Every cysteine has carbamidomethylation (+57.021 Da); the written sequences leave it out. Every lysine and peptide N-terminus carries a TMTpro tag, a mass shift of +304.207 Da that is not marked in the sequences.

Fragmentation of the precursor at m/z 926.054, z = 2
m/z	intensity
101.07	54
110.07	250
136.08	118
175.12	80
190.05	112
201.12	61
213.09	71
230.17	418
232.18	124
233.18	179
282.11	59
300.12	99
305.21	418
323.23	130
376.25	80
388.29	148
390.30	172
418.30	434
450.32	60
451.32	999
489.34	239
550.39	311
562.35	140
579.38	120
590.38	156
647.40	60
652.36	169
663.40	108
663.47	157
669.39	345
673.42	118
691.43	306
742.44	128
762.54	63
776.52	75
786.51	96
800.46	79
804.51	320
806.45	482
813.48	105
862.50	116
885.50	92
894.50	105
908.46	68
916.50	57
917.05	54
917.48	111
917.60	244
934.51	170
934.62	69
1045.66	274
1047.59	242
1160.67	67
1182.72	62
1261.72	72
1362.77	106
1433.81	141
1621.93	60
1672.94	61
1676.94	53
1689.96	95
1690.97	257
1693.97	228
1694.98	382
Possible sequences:
- LSSVLIQM[Oxidation]AHK, probability 45%
- LSSLVIQM[Oxidation]AHK, probability 30%
The order of two neighbouring residues is in doubt.
Annotation (best match): 101.07 imm(Q) | 110.07 imm(H) | 305.21 cleaved tag | 390.30 a1 | 418.30 b1 | 451.32 y1 | 673.42 b4-H2O | 691.43 b4 | 776.52 a5 | 786.51 b5-H2O | 804.51 b5 | 806.45 y4 | 917.05 p-H2O 2+ | 917.48 y5-NH3 | 917.60 b6 | 934.51 y5 | 1045.66 b7 | 1047.59 y6 | 1160.67 y7 | 1433.81 y10

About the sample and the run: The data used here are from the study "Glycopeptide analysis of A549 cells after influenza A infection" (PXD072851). Experimental condition: organism: Homo sapiens; influenza A virus; strain: A549; material: cells; fraction: F14. Enzymatic digestion was performed using trypsin. Fragmentation type: HCD.